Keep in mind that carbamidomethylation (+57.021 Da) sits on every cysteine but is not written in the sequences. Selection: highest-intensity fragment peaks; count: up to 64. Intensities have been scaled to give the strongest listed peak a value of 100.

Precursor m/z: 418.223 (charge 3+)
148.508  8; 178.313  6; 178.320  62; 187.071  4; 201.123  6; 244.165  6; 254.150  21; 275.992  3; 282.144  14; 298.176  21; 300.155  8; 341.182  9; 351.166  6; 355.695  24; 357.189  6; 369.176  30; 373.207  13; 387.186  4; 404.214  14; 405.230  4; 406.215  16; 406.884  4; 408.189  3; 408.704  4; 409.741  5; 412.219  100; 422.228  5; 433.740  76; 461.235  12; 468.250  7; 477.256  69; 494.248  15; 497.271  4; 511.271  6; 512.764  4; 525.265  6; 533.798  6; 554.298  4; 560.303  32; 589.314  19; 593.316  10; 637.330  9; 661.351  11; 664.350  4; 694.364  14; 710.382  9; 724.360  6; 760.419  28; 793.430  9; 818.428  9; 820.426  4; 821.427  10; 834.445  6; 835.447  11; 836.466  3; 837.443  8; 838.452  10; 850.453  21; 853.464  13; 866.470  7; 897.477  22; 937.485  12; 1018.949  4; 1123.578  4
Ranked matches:
1. EGISGVTVHEPK [75%]
2. EGLSGVTVHEPK [25%]
Precursor neutral mass: 1251.647 Da
Ions assigned for the leading candidate: {"187.071": "b2", "201.123": "int. IS", "244.165": "y2", "282.144": "b3-H2O", "300.155": "b3", "355.695": "y6²⁺", "357.189": "z3", "369.176": "b4-H2O", "373.207": "y3", "387.186": "b4", "404.214": "c4", "405.230": "y7²⁺", "412.219": "p-H2O³⁺", "433.740": "y8²⁺", "461.235": "c5", "468.250": "y9-H2O²⁺", "477.256": "y9²⁺", "494.248": "z4", "525.265": "b6-H2O", "533.798": "y10²⁺", "554.298": "z11²⁺", "560.303": "c6", "593.316": "z5", "661.351": "c7", "694.364": "z6", "710.382": "y6", "760.419": "c8", "793.430": "z7", "850.453": "z8", "866.470": "y8", "897.477": "c9", "937.485": "z9", "1123.578": "c11"}

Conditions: Sample conditions: organism: Homo sapiens; method: Orbitrap Fusion Lumos, trypsin digest, EThcD. The protease used was trypsin. Note that fragmentation was by EThcD.